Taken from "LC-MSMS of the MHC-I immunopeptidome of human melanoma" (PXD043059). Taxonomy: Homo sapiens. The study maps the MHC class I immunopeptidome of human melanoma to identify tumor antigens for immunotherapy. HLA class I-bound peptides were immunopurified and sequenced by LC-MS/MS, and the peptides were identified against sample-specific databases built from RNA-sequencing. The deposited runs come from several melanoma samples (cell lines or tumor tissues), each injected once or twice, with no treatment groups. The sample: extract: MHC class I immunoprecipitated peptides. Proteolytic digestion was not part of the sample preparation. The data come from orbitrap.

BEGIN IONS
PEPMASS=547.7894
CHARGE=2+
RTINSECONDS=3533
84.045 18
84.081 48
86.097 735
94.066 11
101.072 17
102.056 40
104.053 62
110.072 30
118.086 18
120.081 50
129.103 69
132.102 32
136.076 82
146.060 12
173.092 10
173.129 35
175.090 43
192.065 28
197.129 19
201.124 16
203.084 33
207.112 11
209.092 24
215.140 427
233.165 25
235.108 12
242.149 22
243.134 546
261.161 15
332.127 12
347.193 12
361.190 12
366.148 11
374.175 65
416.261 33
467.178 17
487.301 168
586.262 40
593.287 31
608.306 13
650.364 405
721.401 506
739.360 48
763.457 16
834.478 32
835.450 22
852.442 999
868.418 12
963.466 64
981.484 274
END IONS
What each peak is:
ion	m/z
y7	852.44
imm. L/I	86.10
b2	243.13
y6	721.40
a2	215.14
y5	650.36
y8	981.48
y4	487.30
imm. Y	136.08
b3	374.18
b8	963.47
imm. M	104.05
int(MA-CO)	175.09
imm. E	102.06
int(MA)	203.08
y3	416.26
y1	132.10
y2-H2O	242.15
imm. E-H2O	84.05
imm. Q	101.07
int(EMA)	332.13
int(AY)	235.11
int(AY-CO)	207.11
int(MAY)	366.15
Ranking:
  IEMAYARQI (confidence 99%)
Molecular formula: C48H79N13O14S; Precursor error: +4.8 ppm; Matched intensity: 87%; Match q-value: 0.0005; Precursor neutral mass: 1093.564 Da; Residues the ladder does not order: R7-Q8